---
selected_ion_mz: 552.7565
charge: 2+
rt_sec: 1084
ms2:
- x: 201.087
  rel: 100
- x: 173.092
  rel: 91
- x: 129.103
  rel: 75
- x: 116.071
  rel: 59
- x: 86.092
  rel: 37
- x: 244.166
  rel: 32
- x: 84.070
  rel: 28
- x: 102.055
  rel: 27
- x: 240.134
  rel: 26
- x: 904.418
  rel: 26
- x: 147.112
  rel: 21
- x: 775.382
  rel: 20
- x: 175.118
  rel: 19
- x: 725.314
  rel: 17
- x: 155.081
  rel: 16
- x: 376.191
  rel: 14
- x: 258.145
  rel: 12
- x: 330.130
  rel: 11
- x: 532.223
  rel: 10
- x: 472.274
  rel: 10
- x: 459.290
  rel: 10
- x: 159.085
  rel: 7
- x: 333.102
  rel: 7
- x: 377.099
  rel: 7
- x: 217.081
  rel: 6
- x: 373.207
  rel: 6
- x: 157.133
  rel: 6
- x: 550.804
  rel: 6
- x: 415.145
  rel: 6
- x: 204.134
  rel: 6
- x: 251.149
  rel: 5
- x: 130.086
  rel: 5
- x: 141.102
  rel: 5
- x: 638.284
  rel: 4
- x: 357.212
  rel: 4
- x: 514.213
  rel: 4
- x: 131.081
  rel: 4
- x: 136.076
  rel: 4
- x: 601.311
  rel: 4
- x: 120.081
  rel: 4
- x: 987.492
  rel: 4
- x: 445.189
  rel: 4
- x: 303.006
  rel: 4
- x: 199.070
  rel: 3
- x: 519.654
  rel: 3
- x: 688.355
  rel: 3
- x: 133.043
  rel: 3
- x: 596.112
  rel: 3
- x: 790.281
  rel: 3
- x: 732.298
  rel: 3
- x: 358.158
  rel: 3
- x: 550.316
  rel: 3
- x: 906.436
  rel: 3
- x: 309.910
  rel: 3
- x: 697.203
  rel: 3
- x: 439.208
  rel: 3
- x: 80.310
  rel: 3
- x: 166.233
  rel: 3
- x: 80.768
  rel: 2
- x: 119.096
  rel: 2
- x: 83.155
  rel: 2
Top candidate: AEESSEVEKP (99%)
Monoisotopic mass: 1103.4982 Da
Explained intensity: 55%
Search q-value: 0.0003
Order not shown by the fragments: A1-E2
Marked peaks:
* 102.06 = Imm-E
* 116.07 = y1
* 173.09 = a2
* 199.07 = int(ES-H2O)
* 201.09 = b2
* 217.08 = int(ES)
* 240.13 = int(EK-H2O)
* 244.17 = y2
* 258.15 = int(EK)
* 330.13 = b3
* 357.21 = int(VEK)
* 358.16 = int(EVE)
* 373.21 = y3
* 445.19 = int(SEVE)
* 472.27 = y4
* 601.31 = y5
* 688.36 = y6
* 732.30 = b7
* 775.38 = y7
* 904.42 = y8

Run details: The sample originates from Musa AAB Group. Sample details: material: fruit pulp; extract: phenol extraction, ammonium acetate precipitation, tryptic digest. The protein sample was treated with trypsin for digestion. Measured on Q Exactive.